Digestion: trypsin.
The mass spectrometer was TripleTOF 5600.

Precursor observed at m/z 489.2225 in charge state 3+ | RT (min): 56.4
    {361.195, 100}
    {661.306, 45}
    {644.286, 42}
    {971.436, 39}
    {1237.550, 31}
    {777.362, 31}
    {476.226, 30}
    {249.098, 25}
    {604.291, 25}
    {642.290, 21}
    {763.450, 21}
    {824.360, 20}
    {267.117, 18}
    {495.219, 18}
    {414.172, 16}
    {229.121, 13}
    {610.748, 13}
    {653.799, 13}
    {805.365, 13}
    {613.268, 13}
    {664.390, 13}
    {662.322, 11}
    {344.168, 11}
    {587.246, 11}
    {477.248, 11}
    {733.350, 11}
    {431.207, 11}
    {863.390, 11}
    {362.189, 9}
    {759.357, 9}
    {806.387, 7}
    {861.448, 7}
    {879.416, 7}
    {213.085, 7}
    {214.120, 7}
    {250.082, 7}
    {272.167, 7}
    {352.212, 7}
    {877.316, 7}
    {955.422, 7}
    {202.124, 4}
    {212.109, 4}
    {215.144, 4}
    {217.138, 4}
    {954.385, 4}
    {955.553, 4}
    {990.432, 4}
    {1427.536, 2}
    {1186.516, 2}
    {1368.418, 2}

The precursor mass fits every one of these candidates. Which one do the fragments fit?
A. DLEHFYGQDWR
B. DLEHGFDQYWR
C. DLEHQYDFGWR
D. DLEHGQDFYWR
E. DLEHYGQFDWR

Answer: A

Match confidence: 99%
Labelled peaks: b2 = 229.12 | y2-NH3 = 344.17 | y2 = 361.20 | y3 = 476.23 | b4 = 495.22 | y4-NH3 = 587.25 | y4 = 604.29 | y9-NH3^2 = 610.75 | b5 = 642.29 | y5-NH3 = 644.29 | y5 = 661.31 | a6 = 777.36 | b6 = 805.37 | y6 = 824.36 | y7 = 971.44 | b8 = 990.43 | y9 = 1237.55